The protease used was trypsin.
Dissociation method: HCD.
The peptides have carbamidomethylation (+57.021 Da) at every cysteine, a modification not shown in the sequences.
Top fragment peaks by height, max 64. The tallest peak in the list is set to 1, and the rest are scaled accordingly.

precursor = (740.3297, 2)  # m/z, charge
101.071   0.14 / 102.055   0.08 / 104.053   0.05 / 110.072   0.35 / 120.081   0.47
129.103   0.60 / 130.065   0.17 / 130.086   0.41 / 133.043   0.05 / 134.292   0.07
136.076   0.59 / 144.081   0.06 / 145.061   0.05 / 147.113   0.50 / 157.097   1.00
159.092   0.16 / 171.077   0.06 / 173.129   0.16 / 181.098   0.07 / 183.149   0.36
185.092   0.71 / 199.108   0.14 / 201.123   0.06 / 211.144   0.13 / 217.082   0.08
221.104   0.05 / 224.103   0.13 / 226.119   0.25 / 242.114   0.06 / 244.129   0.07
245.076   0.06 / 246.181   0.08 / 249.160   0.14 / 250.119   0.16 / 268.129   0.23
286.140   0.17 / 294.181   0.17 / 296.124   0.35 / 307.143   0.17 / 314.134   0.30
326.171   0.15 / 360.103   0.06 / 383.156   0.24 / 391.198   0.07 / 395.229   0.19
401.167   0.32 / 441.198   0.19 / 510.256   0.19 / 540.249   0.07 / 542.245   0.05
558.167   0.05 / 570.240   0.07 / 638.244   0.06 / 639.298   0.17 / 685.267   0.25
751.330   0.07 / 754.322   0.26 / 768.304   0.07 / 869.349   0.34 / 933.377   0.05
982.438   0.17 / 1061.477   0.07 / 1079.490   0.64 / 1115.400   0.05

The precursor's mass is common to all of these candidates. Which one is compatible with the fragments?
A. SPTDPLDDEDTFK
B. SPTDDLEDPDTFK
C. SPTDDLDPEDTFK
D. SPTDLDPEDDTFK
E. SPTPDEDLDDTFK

A
Matched b and y ions stand at 13 for A, 9 for B, 10 for C, 10 for D and 7 for E.

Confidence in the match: very high, 99%
Peak identities: {"a2": 157.097, "b2": 185.092, "y9": 1079.490, "y1-H2O": 129.103, "y1": 147.113, "Imm-F": 120.081, "y1-NH3": 130.086, "internal PL-CO": 183.149, "internal PTD-H2O": 296.124, "y7": 869.349, "b4": 401.167, "internal PTD": 314.134, "y6": 754.322, "internal PLDDED": 685.267, "b4-H2O": 383.156, "b3-H2O": 268.129, "internal DPLD": 441.198, "y4": 510.256, "y3": 395.229, "y8": 982.438, "y5": 639.298, "b3": 286.140, "y2": 294.181, "internal DPL": 326.171, "internal PT": 199.108, "internal PL": 211.144, "Imm-E": 102.055, "internal TD": 217.082, "y9-H2O": 1061.477, "y9^2": 540.249, "internal PLDDE": 570.240, "internal PT-H2O": 181.098, "internal DE": 245.076, "internal DDE": 360.103}